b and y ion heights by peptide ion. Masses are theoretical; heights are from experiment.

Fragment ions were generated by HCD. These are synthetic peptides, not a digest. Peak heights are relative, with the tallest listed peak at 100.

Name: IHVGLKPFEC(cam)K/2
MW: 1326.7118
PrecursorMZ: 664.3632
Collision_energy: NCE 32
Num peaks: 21
147.113 20 y1
251.150 100 b2
307.143 36 y2
350.219 38 b3
407.240 8 b4
436.186 3 y3
489.758 1 y8^2+
511.295 1 b9^2+
520.324 10 b5
539.292 8 y9^2+
583.254 3 y4
591.310 4 b10^2+
607.821 48 y10^2+
648.419 4 b6
680.307 60 y5
808.402 11 y6
921.486 5 y7
978.508 50 y8
1021.583 13 b9
1077.576 52 y9
1214.635 1 y10

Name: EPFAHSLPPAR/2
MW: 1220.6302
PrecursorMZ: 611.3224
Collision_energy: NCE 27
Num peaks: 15
175.119 24 y1
343.209 4 y3
389.222 26 y7^2+
424.741 10 y8^2+
440.262 100 y4
445.208 5 b4
498.275 20 y9^2+
546.801 39 y10^2+
553.346 26 y5
582.267 8 b5
640.378 65 y6
777.437 39 y7
782.383 5 b7
848.474 14 y8
995.542 14 y9

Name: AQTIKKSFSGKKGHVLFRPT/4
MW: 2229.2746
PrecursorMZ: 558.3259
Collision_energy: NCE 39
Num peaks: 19
120.066 56 y1
200.103 46 b2
217.118 68 y2
301.151 8 b3
373.219 10 y3
520.288 55 y4
527.811 12 y9^2+
606.356 14 y16^3+
620.370 9 y11^2+
633.372 100 y5
663.886 29 y12^2+
732.440 45 y6
737.420 22 y13^2+
780.936 51 y14^2+
844.983 31 y15^2+
869.499 14 y7
909.031 13 y16^2+
926.521 45 y8
1054.616 20 y9

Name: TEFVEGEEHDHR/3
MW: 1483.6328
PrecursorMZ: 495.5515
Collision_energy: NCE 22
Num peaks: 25
175.119 1 y1
231.098 28 b2
282.635 1 y4^2+
312.178 7 y2
347.157 1 y5^2+
378.166 4 b3
411.678 1 y6^2+
427.205 1 y3
440.189 5 y7^2+
477.234 2 b4
504.710 12 y8^2+
529.725 1 b9^2+
554.244 18 y9^2+
564.264 1 y4
587.238 1 b10^2+
606.277 1 b5
627.779 100 y10^2+
655.768 1 b11^2+
663.298 1 b6
692.300 5 y11^2+
693.306 2 y5
792.341 1 b7
822.349 1 y6
879.370 1 y7
1008.413 1 y8

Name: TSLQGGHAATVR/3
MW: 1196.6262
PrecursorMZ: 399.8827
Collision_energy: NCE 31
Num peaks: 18
175.119 30 y1
189.087 44 b2
274.187 7 y2
302.171 2 b3
327.688 42 y6^2+
356.198 15 y7^2+
375.235 19 y3
384.709 86 y8^2+
430.230 1 b4
446.272 54 y4
448.738 43 y9^2+
505.281 56 y10^2+
517.309 84 y5
548.797 44 y11^2+
654.368 18 y6
711.390 18 y7
768.411 100 y8
896.470 19 y9

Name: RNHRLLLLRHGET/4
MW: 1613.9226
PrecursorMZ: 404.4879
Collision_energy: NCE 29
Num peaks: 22
120.066 33 y1
188.775 1 b4^3+
204.609 1 b3^2+
226.470 1 b5^3+
249.108 1 y2
264.165 1 b6^3+
271.151 1 b2
282.659 5 b4^2+
301.859 1 b7^3+
339.201 2 b5^2+
391.588 16 b9^3+
395.743 12 b6^2+
437.274 20 b10^3+
443.188 1 y4
452.285 9 b7^2+
456.281 48 b11^3+
499.295 100 b12^3+
508.827 3 b8^2+
586.878 10 b9^2+
599.290 2 y5
655.407 1 b10^2+
712.374 1 y6

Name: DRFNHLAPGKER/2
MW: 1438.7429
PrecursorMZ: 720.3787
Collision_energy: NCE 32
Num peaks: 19
175.119 41 y1
272.135 8 b2
304.162 3 y2
454.259 2 y8^2+
533.247 3 b4
584.815 5 y10^2+
586.331 20 y5
633.323 4 b11^2+
657.368 15 y6
662.865 100 y11^2+
670.306 4 b5
770.452 7 y7
783.390 7 b6
854.427 20 b7
907.511 7 y8
1021.554 5 y9
1136.596 4 b10
1168.622 8 y10
1265.639 11 b11

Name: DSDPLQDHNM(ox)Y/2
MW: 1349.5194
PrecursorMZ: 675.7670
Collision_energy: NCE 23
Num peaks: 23
182.081 8 y1
203.066 7 b2
318.093 13 b3
329.117 3 y2
415.146 8 b4
443.159 2 y3
468.698 1 y7^2+
511.712 1 b9^2+
517.224 100 y8^2+
528.230 6 b5
574.737 27 y9^2+
580.218 5 y4
585.230 15 b10^2+
618.253 3 y10^2+
656.289 6 b6
695.245 17 y5
771.316 1 b7
823.304 16 y6
908.374 1 b8
936.388 6 y7
1022.417 3 b9
1033.441 34 y8
1148.468 5 y9

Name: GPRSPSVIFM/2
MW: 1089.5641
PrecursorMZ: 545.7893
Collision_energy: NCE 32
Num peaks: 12
150.058 21 y1
155.081 1 b2
297.127 53 y2
311.183 2 b3
341.188 5 b7^2+
397.730 5 b8^2+
410.211 1 y3
471.264 2 b9^2+
582.299 5 b6
681.368 74 b7
794.452 100 b8
941.520 11 b9

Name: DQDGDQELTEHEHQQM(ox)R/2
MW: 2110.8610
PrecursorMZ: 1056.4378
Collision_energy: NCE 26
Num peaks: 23
175.119 9 y1
244.093 3 b2
322.154 4 y2
450.213 9 y3
531.168 4 b5
578.271 10 y4
659.227 3 b6
662.807 3 y10^2+
715.330 22 y5
727.328 4 y11^2+
788.269 10 b7
791.357 44 y12^2+
844.373 14 y6
848.871 5 y13^2+
877.382 100 y14^2+
901.353 4 b8
934.895 25 y15^2+
981.432 21 y7
998.924 58 y16^2+
1002.401 3 b9
1110.474 8 y8
1211.522 8 y9
1268.503 5 b11

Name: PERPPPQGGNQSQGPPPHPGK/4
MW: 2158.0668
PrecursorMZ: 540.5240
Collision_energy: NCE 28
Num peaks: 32
147.113 4 y1
204.134 4 y2
227.103 4 b2
289.158 12 b5^2+
301.187 51 y3
316.679 7 y6^2+
337.685 5 b6^2+
365.206 63 y7^2+
383.204 18 b3
393.716 31 y8^2+
401.714 22 b7^2+
430.225 7 b8^2+
453.225 5 y14^3+
457.746 5 y9^2+
458.735 8 b9^2+
501.262 6 y10^2+
515.757 40 b10^2+
528.262 9 y16^3+
535.299 12 y5
579.786 88 b11^2+
620.303 15 b18^3+
623.302 60 b12^2+
632.352 60 y6
679.334 20 y14^2+
687.331 23 b13^2+
688.012 5 y20^3+
715.842 85 b14^2+
729.404 69 y7
786.426 100 y8
791.890 4 y16^2+
802.421 5 b7
914.484 9 y9

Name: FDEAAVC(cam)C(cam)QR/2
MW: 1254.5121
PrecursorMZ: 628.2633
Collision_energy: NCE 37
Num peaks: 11
175.119 59 y1
263.103 87 b2
303.178 23 y2
392.145 20 b3
463.208 27 y3
623.239 95 y4
722.307 80 y5
793.344 100 y6
864.381 55 y7
993.424 35 y8
1108.451 23 y9

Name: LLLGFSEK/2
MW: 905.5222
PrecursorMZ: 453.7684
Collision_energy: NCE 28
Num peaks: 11
147.113 5 y1
227.175 38 b2
276.155 2 y2
340.259 2 b3
340.684 4 y6^2+
363.187 6 y3
397.226 1 y7^2+
510.256 3 y4
567.277 30 y5
680.361 100 y6
793.445 18 y7

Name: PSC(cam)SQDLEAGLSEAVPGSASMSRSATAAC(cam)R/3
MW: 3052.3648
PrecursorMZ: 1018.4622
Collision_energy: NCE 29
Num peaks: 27
185.092 4 b2
345.123 5 b3
432.155 5 b4
560.213 5 b5
675.240 17 b6
706.822 3 y14^2+
755.348 100 y15^2+
788.324 9 b7
804.883 6 y16^2+
840.401 21 y17^2+
904.923 13 y18^2+
917.367 10 b8
948.439 41 y19^2+
988.404 8 b9
1004.981 13 y20^2+
1033.491 56 y21^2+
1045.426 5 b10
1069.010 65 y22^2+
1133.531 59 y23^2+
1158.510 4 b11
1190.073 26 y24^2+
1247.587 31 y25^2+
1311.616 10 y26^2+
1355.615 23 y13
1435.147 5 y28^2+
1478.663 6 y29^2+
1544.690 4 b15